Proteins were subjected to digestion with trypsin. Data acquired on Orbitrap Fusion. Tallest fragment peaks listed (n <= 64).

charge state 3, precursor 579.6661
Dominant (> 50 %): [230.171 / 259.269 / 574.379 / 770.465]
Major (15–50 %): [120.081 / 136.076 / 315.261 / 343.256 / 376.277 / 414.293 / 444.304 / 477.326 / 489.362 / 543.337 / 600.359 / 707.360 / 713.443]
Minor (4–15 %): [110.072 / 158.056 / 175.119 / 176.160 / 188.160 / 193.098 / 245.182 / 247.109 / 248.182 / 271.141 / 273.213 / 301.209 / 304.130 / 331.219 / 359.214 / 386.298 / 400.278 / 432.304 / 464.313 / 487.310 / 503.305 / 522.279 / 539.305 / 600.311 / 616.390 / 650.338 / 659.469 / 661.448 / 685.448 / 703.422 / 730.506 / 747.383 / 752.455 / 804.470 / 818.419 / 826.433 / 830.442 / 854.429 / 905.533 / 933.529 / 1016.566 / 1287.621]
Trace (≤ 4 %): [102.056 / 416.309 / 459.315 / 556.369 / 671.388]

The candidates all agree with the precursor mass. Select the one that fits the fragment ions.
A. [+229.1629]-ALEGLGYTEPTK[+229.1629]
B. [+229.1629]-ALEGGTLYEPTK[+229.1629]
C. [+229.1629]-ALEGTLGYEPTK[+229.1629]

A ([+229.1629]-ALEGLGYTEPTK[+229.1629]). b and y ions that find a matching peak: 12 for A, 8 for B and 8 for C.

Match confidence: 0.99
Matched peaks: 376.277 y1, 477.326 y2, 574.379 y3, 703.422 y4, 804.470 y5, 301.209 b1, 414.293 b2, 543.337 b3, 600.359 b4, 713.443 b5, 770.465 b6, 933.529 b7, 459.315 y2-H2O, 556.369 y3-H2O, 752.455 b6-H2O, 1016.566 b8-H2O, 273.213 a1, 386.298 a2, 685.448 a5, 905.533 a7, 102.056 imm. E, 136.076 imm. Y, 230.171 intact tag